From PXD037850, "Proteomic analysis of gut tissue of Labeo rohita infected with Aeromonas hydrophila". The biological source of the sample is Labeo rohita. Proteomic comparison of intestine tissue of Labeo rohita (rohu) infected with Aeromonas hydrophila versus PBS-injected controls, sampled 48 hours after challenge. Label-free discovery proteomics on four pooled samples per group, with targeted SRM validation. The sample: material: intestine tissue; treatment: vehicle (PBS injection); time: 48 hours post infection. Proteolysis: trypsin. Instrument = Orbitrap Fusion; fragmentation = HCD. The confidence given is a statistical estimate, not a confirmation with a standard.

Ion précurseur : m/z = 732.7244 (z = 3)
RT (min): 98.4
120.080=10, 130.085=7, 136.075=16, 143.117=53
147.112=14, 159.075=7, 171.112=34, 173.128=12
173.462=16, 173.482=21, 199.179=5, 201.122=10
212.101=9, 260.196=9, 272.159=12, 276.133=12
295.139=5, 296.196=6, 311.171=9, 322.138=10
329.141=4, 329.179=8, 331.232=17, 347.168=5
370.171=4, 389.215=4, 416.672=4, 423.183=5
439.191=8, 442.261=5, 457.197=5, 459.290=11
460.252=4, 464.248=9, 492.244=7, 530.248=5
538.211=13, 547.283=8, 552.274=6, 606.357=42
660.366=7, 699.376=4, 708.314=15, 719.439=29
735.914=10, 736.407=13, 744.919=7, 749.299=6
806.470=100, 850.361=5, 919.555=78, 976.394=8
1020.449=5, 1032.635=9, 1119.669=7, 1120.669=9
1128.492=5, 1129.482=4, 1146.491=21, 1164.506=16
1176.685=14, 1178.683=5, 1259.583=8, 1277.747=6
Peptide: AVTGYTDPNTGSIISLFQALK
How sure: 99%
Modified residues: none; Molecular formula: C99H158N24O32; Theoretical neutral mass: 2195.1474 Da; Share of listed intensity explained: 83%; Order not fixed by the main ion series: A1-V2, T6-D7, P8-N9
Ions assigned: imm(F) = 120.08, y1-NH3+ = 130.09, imm(Y) = 136.08, a2+ = 143.12, y1+ = 147.11, internal TG = 159.08, b2+ = 171.11, internal VT-CO = 173.13, internal VT = 201.12, internal PN = 212.10, y2+ = 260.20, b3+ = 272.16, internal FQ = 276.13, b4-H2O+ = 311.17, internal TGY = 322.14, b4+ = 329.18, y3+ = 331.23, internal FQA = 347.17, internal PNTG = 370.17, internal LFQ = 389.22, internal TGYT = 423.18, y4-NH3+ = 442.26, internal PNTGS = 457.20, y4+ = 459.29, internal LFQA = 460.25, a5+ = 464.25, b5+ = 492.24, y5+ = 606.36, b7+ = 708.31, y6+ = 719.44, y14-H2O++ = 735.91, y14-NH3++ = 736.41, y14++ = 744.92, y7+ = 806.47, y8+ = 919.56, b10+ = 1020.45, y9+ = 1032.64, y10+ = 1119.67, y10+ iso1 = 1120.67, b12-H2O+ = 1146.49, b12+ = 1164.51, y11+ = 1176.69, b13-H2O+ = 1259.58, y12+ = 1277.75